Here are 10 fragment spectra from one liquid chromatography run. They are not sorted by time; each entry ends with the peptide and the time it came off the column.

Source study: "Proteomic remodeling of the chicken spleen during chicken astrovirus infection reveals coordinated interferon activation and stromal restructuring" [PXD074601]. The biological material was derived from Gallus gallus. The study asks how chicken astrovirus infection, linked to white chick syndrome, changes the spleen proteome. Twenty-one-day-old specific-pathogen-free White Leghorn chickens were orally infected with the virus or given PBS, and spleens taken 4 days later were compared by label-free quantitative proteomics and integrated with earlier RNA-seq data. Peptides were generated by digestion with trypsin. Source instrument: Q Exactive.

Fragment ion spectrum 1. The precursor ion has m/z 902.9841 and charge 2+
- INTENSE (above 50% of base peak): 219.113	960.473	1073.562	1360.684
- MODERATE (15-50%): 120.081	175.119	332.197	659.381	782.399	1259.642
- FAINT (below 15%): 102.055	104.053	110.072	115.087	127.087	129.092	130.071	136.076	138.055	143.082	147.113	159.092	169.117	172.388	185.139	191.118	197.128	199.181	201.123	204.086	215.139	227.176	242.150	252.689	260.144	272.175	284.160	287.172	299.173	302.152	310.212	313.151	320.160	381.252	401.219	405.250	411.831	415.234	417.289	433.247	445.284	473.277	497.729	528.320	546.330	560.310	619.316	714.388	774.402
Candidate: FALITWIGEDVSGLQR, 99%
What each peak is:
- y1, 175.12
- y4, 473.28
- y5, 560.31
- y6, 659.38
- y7, 774.40
- y9, 960.47
- y10, 1073.56
- y11, 1259.64
- y12, 1360.68
- b2, 219.11
- b3, 332.20
- b4, 445.28
- b5, 546.33
- b5-H2O, 528.32
- b6-H2O, 714.39
- a2, 191.12
- internal IT-H2O, 197.13
- internal LI-CO, 199.18
- internal IT, 215.14
- internal LI, 227.18
- internal LQ, 242.15
- internal GLQ, 299.17
- internal ITW, 401.22
- immonium E, 102.06
- immonium F, 120.08
- immonium W, 159.09
RT: 166.3 min

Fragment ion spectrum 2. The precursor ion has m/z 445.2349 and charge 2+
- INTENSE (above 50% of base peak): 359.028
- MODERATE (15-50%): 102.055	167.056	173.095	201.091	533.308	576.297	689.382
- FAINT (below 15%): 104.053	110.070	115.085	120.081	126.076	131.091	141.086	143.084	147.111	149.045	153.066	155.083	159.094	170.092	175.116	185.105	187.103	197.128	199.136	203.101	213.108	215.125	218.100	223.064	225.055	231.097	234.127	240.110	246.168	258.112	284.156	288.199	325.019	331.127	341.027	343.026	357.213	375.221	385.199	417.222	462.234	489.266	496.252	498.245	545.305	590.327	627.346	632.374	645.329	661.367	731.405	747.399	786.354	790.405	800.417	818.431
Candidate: AELSNEVK, 99%
What each peak is:
- y1, 147.11
- y3, 375.22
- y4, 489.27
- y5, 576.30
- y6, 689.38
- y7, 818.43
- y3-H2O, 357.21
- y7-H2O, 800.42
- a2, 173.10
- immonium E, 102.06
RT: 27.1 min

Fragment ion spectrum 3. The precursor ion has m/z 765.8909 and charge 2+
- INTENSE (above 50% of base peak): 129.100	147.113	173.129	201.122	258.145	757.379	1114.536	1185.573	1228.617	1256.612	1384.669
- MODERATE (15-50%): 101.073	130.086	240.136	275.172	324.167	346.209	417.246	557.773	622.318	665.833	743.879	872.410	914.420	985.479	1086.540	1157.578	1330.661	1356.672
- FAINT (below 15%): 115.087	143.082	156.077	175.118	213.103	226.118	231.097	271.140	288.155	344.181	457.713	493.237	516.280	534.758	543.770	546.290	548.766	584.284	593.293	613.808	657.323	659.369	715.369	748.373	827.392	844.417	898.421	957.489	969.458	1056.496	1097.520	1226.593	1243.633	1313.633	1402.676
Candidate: TVSPDRSELEAAQK, 99%
What each peak is:
- y1, 147.11
- y2, 275.17
- y3, 346.21
- y4, 417.25
- y5, 546.29
- y6, 659.37
- y9++, 516.28
- y11, 1243.63
- y11++, 622.32
- y12, 1330.66
- y12++, 665.83
- y13++, 715.37
- b2, 201.12
- b3, 288.16
- b8, 872.41
- b10, 1114.54
- b10++, 557.77
- b11, 1185.57
- b11++, 593.29
- b12, 1256.61
- b13, 1384.67
- y1-NH3, 130.09
- y2-NH3, 258.15
- y11-NH3, 1226.59
- y11-NH3++, 613.81
- y12-NH3, 1313.63
- y12-NH3++, 657.32
- b10-NH3, 1097.52
- b10-H2O++, 548.77
- b11-H2O++, 584.28
- a2, 173.13
- a8, 844.42
- a10, 1086.54
- a11, 1157.58
- a12, 1228.62
- a13, 1356.67
- prec-NH3++, 757.38
- internal AA-CO, 115.09
- internal AA, 143.08
- internal AAQ, 271.14
RT: 35.8 min

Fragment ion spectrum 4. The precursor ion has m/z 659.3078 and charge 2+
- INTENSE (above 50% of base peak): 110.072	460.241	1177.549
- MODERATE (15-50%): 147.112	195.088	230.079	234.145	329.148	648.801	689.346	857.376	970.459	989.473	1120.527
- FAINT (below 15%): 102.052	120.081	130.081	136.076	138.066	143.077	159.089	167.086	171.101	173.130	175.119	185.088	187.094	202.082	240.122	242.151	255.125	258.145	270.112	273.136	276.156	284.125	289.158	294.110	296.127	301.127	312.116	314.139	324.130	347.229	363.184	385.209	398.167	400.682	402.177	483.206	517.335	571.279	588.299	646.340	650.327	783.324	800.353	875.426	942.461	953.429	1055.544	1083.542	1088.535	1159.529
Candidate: NDVNWTQPSEK, 99%
What each peak is:
- y1, 147.11
- y2, 276.16
- y3, 363.18
- y4, 460.24
- y5, 588.30
- y6, 689.35
- y7, 875.43
- y8, 989.47
- y9, 1088.54
- b2, 230.08
- b3, 329.15
- y2-H2O, 258.15
- y5-NH3, 571.28
- b3-NH3, 312.12
- a2, 202.08
- internal NWT, 402.18
- immonium W, 159.09
RT: 46.0 min

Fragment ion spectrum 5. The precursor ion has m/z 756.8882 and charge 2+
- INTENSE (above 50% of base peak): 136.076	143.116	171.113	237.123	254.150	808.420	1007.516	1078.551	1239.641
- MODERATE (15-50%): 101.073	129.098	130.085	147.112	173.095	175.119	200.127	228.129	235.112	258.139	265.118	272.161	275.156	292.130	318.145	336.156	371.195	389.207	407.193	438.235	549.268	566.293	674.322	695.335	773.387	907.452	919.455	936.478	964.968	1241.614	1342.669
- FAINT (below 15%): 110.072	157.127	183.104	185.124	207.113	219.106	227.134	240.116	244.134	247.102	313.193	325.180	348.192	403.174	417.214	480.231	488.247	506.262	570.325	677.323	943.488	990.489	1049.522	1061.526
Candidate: VATYAAQLEQYQK, 99%
What each peak is:
- y1, 147.11
- y3, 438.24
- y4, 566.29
- y5, 695.34
- y6, 808.42
- y7, 936.48
- y8, 1007.52
- y9, 1078.55
- y10, 1241.61
- y11, 1342.67
- b2, 171.11
- b3, 272.16
- b5, 506.26
- y1-NH3, 130.09
- y4-NH3, 549.27
- y5-H2O, 677.32
- y7-NH3, 919.46
- y8-NH3, 990.49
- y9-NH3, 1061.53
- b3-H2O, 254.15
- b4-H2O, 417.21
- b5-H2O, 488.25
- a2, 143.12
- internal TY-CO, 237.12
- internal TY, 265.12
- internal QY, 292.13
- internal ATY-H2O, 318.15
- internal ATY, 336.16
- internal QLE, 371.20
- internal ATYA, 407.19
- immonium Y, 136.08
RT: 70.3 min

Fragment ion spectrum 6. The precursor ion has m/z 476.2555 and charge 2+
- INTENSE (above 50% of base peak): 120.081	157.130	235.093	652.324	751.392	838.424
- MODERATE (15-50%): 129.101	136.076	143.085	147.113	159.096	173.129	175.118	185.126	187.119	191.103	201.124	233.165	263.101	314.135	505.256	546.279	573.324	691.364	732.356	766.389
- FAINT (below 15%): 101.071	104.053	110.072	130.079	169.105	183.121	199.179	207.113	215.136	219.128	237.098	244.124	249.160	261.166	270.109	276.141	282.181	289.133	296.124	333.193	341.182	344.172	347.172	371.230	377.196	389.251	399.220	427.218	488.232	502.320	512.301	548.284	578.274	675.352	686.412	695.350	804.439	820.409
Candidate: ISVFQAMR, 99%
What each peak is:
- y1, 175.12
- y3, 377.20
- y4, 505.26
- y5, 652.32
- y6, 751.39
- y7, 838.42
- b2, 201.12
- y2-NH3, 289.13
- y4-NH3, 488.23
- y7-H2O, 820.41
- b3-H2O, 282.18
- a2, 173.13
- internal FQA, 347.17
- immonium Q, 101.07
- immonium M, 104.05
- immonium F, 120.08
RT: 82.9 min

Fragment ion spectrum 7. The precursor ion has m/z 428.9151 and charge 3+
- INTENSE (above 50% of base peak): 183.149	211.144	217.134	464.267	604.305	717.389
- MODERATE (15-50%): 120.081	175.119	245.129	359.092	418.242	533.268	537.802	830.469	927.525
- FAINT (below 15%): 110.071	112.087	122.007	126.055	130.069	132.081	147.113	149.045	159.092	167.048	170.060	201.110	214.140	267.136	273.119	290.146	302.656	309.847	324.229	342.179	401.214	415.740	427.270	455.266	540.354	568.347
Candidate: LPFPIIADKDR, 99%
What each peak is:
- y1, 175.12
- y2, 290.15
- y3, 418.24
- y4, 533.27
- y4++, 267.14
- y5, 604.31
- y5++, 302.66
- y6, 717.39
- y7, 830.47
- y7++, 415.74
- y8, 927.53
- y8++, 464.27
- y8+++, 309.85
- y9++, 537.80
- b2, 211.14
- b4, 455.27
- b5, 568.35
- y2-NH3, 273.12
- y3-NH3, 401.21
- y3-NH3++, 201.11
- a2, 183.15
- a4, 427.27
- a5, 540.35
- internal PF-CO, 217.13
- internal PF, 245.13
- internal PII, 324.23
- internal PFP, 342.18
- immonium R-NH3, 112.09
- immonium F, 120.08
RT: 91.0 min

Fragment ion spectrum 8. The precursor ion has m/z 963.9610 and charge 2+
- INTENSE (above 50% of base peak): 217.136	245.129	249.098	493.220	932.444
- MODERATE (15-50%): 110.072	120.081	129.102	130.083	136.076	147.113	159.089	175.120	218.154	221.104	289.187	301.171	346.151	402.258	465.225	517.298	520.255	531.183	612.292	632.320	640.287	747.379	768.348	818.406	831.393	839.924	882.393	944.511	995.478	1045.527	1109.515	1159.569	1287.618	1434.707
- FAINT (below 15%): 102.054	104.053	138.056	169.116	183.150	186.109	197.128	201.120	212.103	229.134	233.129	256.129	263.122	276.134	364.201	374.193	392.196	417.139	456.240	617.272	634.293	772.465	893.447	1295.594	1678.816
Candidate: (-17.03)-QHPFFQNINWDDLAAK, 99%
What each peak is:
- y1, 147.11
- y2, 218.15
- y3, 289.19
- y5, 517.30
- y6, 632.32
- y7, 818.41
- y8, 932.44
- y9, 1045.53
- y10, 1159.57
- y11, 1287.62
- y12, 1434.71
- y14, 1678.82
- y14++, 839.92
- b2, 249.10
- b3, 346.15
- b4, 493.22
- b5, 640.29
- b6, 768.35
- b7, 882.39
- b8, 995.48
- b9, 1109.52
- b10, 1295.59
- y1-H2O, 129.10
- y2-NH3, 201.12
- y14-NH3++, 831.39
- a2, 221.10
- a4, 465.23
- a5, 612.29
- internal PF-CO, 217.14
- internal PF, 245.13
- internal FQ, 276.13
- internal PFF, 392.20
- internal WDD, 417.14
- internal PFFQ, 520.26
- internal NWDD, 531.18
- internal PFFQNI, 747.38
- immonium H, 110.07
- immonium F, 120.08
- immonium W, 159.09
RT: 140.7 min

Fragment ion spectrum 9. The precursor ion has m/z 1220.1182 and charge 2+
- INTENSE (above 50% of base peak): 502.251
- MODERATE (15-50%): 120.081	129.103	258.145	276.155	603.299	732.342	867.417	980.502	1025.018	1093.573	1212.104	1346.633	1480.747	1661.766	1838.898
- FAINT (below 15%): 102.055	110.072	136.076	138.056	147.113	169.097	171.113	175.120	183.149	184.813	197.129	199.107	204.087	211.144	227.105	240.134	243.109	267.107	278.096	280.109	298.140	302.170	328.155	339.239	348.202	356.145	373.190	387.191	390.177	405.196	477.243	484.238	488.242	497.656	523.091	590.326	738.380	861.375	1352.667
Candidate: IC(+45.99)KPLHELIMQLLEETPEEK, 99%
What each peak is:
- y1, 147.11
- y2, 276.16
- y3, 405.20
- y4, 502.25
- y5, 603.30
- y6, 732.34
- y7, 861.38
- y11, 1346.63
- y15, 1838.90
- y17++, 1025.02
- b4, 488.24
- b6, 738.38
- b7, 867.42
- b8, 980.50
- b9, 1093.57
- b11, 1352.67
- y1-H2O, 129.10
- y2-H2O, 258.15
- y3-H2O, 387.19
- y4-H2O, 484.24
- internal TP-CO, 171.11
- internal PL-CO, 183.15
- internal TP, 199.11
- internal PL, 211.14
- internal HE, 267.11
- internal C(+45.99)K, 278.10
- internal KPL, 339.24
- internal PLH, 348.20
- internal PEE, 356.15
- internal IMQ, 373.19
- internal PLHE, 477.24
- internal PLHEL, 590.33
- immonium E, 102.06
- immonium H, 110.07
RT: 170.3 min

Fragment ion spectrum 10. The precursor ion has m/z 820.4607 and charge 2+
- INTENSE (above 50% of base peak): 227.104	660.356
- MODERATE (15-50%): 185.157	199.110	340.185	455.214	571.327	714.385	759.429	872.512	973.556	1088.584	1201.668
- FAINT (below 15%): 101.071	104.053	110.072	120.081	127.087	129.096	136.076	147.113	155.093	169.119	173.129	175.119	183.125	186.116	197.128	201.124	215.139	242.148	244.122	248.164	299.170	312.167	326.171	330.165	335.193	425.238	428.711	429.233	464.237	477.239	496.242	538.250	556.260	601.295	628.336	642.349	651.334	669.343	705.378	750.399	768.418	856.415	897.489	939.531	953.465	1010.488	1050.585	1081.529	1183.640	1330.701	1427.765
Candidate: LVPELDTIVPVESTK, 99%
What each peak is:
- y1, 147.11
- y3, 335.19
- y4, 464.24
- y6, 660.36
- y7, 759.43
- y8, 872.51
- y9, 973.56
- y10, 1088.58
- y11, 1201.67
- y12, 1330.70
- y13, 1427.77
- y13++, 714.39
- b7, 768.42
- y6-H2O, 642.35
- y13-H2O++, 705.38
- b7-H2O, 750.40
- internal VP, 197.13
- internal TI, 215.14
- internal PE, 227.10
- internal VPE, 326.17
- internal LDT, 330.17
- internal PEL, 340.19
- internal VPVE, 425.24
- internal DTIV, 429.23
- internal PELD, 455.21
- internal PELDT, 556.26
- internal PELDTI, 669.34
Further peaks fit a co-eluting peptide: NVMSAFGLTDDQVAGPPSAPAEER (3+), giving y1 175.12, y5 601.30, y8 856.42, y9 953.47, y10 1010.49, y11 1081.53
RT: 116.8 min